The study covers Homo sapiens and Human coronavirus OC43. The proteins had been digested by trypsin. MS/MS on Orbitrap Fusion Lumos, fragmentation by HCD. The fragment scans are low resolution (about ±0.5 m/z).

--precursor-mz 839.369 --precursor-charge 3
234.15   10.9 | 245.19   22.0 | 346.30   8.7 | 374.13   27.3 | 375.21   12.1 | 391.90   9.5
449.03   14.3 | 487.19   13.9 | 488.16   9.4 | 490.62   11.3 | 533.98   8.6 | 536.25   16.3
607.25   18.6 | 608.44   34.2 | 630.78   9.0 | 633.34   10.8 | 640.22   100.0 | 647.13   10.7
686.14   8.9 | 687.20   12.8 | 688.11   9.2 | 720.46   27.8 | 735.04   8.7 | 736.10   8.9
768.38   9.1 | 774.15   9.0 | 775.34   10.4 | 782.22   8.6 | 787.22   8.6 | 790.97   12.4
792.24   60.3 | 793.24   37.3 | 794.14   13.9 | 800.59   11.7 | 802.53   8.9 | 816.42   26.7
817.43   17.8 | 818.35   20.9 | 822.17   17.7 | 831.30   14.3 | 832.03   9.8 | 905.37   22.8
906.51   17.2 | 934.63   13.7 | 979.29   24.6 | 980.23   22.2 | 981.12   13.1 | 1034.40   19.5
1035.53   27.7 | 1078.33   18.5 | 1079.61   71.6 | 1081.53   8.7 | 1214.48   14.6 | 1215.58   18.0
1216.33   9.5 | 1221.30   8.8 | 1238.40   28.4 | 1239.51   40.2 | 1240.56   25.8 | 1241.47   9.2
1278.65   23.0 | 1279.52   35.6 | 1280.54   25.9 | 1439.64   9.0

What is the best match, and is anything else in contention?
KQEDGEEYVC(+57.02)PM(+15.99)ELGQASGSASK
Probability correct: 0.99
Runners-up: none

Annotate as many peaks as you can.
234.15,y2+
374.13,y4-H2O+
449.03,y5+
536.25,y6+
607.25,y7+
640.22,y13++
687.20,b6+
792.24,y9+
793.24,y9+ 13C
905.37,y10+
979.29,b8+
1034.40,y11+ or b18++
1078.33,b9+
1238.40,b10+
1278.65,y13+

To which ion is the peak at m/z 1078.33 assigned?
The peak at m/z 1078.33 is assigned to b9+, which represents the first 9 residues (KQEDGEEYV), charge 1+.

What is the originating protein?
Liprin-beta-1 (PPFIBP1, Q86W92, Homo sapiens), residues 917 to 939.

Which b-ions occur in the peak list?
b6, b8, b9 and b10.